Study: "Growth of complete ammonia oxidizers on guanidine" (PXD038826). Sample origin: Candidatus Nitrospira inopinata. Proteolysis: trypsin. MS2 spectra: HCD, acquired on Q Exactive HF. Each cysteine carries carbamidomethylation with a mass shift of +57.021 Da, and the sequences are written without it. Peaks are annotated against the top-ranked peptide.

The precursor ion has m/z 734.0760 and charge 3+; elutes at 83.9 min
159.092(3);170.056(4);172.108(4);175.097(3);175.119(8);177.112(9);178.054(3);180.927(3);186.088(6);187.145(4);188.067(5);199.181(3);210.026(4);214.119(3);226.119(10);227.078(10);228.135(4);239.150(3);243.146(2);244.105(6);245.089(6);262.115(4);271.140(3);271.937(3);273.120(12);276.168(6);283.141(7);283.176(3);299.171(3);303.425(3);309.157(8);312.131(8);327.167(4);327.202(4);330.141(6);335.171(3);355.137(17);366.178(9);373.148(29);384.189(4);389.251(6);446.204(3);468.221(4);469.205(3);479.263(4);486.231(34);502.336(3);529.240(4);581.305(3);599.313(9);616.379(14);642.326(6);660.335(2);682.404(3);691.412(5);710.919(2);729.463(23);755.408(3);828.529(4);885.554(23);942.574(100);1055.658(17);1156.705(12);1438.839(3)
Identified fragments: [(175.12, "y1 +R"), (276.17, "y2 +T"), (389.25, "y3 +I"), (502.34, "y4 +L"), (616.38, "y5 +N"), (729.46, "y6 +I"), (828.53, "y7 +V"), (885.55, "y8 +G"), (942.57, "y9 +G"), (1055.66, "y10 +I"), (1156.71, "y11 +T"), (691.41, "y13++ +PQ"), (1438.84, "y14 +G"), (188.07, "b2 +[+43.0058]-GS"), (245.09, "b3 +G"), (373.15, "b4 +Q"), (486.23, "b5 +L"), (599.31, "b6 +L"), (682.40, "y13-H2O++"), (710.92, "y14-H2O++"), (170.06, "b2-H2O"), (227.08, "b3-H2O"), (355.14, "b4-H2O"), (468.22, "b5-H2O"), (469.21, "b5-NH3"), (581.31, "b6-H2O"), (186.09, "internal GQ"), (214.12, "internal GGV"), (226.12, "internal PQ"), (228.14, "internal IN"), (273.12, "internal SGQ"), (283.14, "internal GPQ"), (299.17, "internal GQL"), (309.16, "internal PQT-H2O"), (327.17, "internal PQT"), (327.20, "internal VIN"), (384.19, "internal GPQT"), (446.20, "internal YGPQ")]
Putative peptide: [+43.0058]-GSGQLLYGPQTIGGVINLITR
Conf.: 80%
Alternative assignments: none found
Precursor neutral mass: 2199.206 Da